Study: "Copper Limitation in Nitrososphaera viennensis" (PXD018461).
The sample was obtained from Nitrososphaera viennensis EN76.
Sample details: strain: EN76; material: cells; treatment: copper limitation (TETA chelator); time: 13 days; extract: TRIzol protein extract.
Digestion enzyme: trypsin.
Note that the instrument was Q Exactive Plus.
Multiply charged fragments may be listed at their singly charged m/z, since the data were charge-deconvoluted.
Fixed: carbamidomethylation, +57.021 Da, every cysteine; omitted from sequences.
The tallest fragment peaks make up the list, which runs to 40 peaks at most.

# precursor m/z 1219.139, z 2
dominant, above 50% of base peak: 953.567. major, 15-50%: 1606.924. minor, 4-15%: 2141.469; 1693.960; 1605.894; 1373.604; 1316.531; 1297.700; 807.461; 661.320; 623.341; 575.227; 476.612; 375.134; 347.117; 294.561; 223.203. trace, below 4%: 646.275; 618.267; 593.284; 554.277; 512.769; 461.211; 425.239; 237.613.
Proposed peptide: VDCWLASPVIDEVPPDTLVAIK
P(correct): 60%
Precursor neutral mass: 2436.263 Da
Assignments:
- y_9, 953.57
- y_15, 1605.89
- int. CW, 347.12
- int. DCWL, 575.23
- int. PPDTLV, 623.34
- b_3, 375.13
- int. PVID, 425.24